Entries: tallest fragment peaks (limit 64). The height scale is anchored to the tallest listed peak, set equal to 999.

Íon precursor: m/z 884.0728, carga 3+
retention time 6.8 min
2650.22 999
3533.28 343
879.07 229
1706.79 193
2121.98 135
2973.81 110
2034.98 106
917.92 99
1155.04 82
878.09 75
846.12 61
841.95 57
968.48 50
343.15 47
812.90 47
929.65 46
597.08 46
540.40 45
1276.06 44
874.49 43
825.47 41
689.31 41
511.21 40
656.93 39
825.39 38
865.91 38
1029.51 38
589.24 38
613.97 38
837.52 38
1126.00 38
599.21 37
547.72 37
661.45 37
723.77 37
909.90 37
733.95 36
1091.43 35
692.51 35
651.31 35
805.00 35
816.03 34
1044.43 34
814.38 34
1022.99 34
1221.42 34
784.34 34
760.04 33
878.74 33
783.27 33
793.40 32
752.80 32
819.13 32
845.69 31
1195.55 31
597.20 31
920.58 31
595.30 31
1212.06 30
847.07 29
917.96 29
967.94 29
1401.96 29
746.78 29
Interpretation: LNDGESTVQGNSM[Oxidation]LEDRPTSNLEK, fairly high, 90%
Modified residues: oxidation on M13
Molecular formula: C106H176N32O45S
Monoisotopic mass: 2649.2188 Da
Bond coverage: 8 of 23
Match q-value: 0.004
Protein match: Unconventional myosin-VIIa (Myo7a, P97479)
Location: 1130-1153
Taxon: Mus musculus
Order taken from the database: L1-N2, T7-V8, N11-K24
Fragment matches:
mz,ion
343.15,b(3)
511.21,b(5)-H2O
599.21,b(6)-NH3
825.39,y(14)++
878.09,precursor-H2O+++
917.92,y(16)++
1126.00,y(20)++
1212.06,y(22)++
1706.79,y(15)
2034.98,y(18)
2121.98,y(19)
2650.22,precursor

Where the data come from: Sample from Mus musculus. Proteolysis: trypsin. Which instrument? timsTOF Pro.